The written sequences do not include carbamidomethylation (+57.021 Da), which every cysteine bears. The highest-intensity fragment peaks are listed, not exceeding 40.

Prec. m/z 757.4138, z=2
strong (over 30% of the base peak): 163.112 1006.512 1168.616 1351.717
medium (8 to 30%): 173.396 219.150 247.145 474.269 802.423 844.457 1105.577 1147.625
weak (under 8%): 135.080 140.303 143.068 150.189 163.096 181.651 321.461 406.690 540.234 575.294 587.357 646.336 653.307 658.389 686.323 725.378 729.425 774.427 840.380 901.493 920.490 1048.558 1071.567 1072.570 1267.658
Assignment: AKLDELEGALQQAK [90%]
Elemental formula: C65H112N18O23; Calculated mass: 1512.8148 Da; Bonds covered: 5 of 13; Residues whose order the peaks leave open: A1-L6, E7-G8, Q12-K14
Matched peaks:
474.269 → y4+
587.357 → y5+
658.389 → y6+
844.457 → y8+
1168.616 → b11+

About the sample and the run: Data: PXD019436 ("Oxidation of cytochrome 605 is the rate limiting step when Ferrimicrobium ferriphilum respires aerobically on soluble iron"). The sample comes from Ferrimicrobium acidiphilum DSM 19497. Recorded for this sample: run type: fraction series; strain: DSM 19497; material: cells; fraction: basic reverse phase fraction 07. enzyme=trypsin. The measurements used Orbitrap Fusion as the mass spectrometer and HCD for fragmentation.